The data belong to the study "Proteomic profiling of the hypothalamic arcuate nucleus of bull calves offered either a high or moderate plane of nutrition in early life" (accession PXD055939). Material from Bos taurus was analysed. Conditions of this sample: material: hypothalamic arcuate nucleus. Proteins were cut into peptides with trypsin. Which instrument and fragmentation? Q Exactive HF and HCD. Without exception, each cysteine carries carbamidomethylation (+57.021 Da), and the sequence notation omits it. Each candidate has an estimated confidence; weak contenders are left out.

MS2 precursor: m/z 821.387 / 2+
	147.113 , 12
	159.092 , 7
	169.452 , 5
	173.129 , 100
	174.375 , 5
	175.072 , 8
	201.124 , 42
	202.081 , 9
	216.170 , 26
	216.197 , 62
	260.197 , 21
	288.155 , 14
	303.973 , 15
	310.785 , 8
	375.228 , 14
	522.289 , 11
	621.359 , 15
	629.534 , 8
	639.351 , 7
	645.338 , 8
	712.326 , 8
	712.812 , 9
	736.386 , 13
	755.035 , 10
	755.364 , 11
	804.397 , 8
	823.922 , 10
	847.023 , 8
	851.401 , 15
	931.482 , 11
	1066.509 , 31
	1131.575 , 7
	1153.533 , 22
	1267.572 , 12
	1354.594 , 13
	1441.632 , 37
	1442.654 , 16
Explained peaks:
147.113,y1 +K
260.197,y2 +L
375.228,y3 +D
522.289,y4 +F
621.359,y5 +V
736.386,y6 +D
851.401,y7 +D
1066.509,y9 +SQ
1153.533,y10 +S
1267.572,y11 +N
1354.594,y12 +S
1441.632,y13 +S
201.124,b2 +TV
288.155,b3 +S
712.326,y13-H2O^2+
712.812,y13-NH3^2+
173.129,a2
175.072,internal-SS
202.081,internal-SN
Best match: TVSSNSSQDDVFDLK
Match confidence: 0.99
Modifications: none
Theoretical neutral mass: 1640.7530 Da
Share of listed intensity explained: 64%
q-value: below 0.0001
From protein: Vacuolar protein sorting 13 homolog C (VPS13C, E1BPX1)
Location: 1585-1599
Taxon: Bos taurus
Order taken from the database: T1-V2, S7-Q8